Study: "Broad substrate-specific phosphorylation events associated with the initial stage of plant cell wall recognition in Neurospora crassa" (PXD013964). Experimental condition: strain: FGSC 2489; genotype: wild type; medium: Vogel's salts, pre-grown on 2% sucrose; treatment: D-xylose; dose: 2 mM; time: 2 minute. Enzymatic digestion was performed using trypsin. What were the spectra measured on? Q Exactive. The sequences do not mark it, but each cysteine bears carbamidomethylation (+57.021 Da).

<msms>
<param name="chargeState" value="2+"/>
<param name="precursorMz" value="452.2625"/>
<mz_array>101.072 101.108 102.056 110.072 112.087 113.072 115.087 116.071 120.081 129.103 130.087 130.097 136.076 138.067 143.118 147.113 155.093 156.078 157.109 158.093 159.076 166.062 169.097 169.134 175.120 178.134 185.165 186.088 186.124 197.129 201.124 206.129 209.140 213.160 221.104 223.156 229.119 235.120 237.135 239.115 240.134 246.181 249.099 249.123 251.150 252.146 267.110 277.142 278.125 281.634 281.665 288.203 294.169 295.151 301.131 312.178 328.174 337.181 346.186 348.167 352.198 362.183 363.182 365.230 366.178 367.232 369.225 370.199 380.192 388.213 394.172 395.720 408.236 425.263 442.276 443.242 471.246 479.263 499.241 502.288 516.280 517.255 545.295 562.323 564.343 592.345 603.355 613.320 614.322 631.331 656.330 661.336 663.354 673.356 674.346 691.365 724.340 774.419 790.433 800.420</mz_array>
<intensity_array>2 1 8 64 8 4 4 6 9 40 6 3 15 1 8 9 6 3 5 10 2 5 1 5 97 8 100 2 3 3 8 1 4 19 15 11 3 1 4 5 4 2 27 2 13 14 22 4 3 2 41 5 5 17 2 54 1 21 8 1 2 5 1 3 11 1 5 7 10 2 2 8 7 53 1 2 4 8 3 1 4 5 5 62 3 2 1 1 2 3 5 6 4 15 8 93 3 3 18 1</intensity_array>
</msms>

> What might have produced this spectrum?
LHEVIHR
Reliability: 98%

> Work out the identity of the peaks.
175.12 y1 +R; 312.18 y2 +H; 425.26 y3 +I; 790.43 y6 +HEV; 395.72 y6(2+); 251.15 b2 +LH; 380.19 b3 +E; 479.26 b4 +V; 240.13 b4(2+); 592.35 b5 +I; 157.11 y1-H2O; 158.09 y1-NH3; 294.17 y2-H2O; 295.15 y2-NH3; 408.24 y3-NH3; 362.18 b3-H2O; 223.16 a2; 352.20 a3; 348.17 HEV-H2O internal; 366.18 HEV internal; 102.06 immonium E; 110.07 immonium H; 112.09 immonium R-NH3

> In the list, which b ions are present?
b2, b3, b4 and b5.

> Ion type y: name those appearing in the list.
y1, y2, y3 and y6.

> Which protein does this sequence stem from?
BEAK-2 (bek-2, Q7S6B3), residues 714 to 720.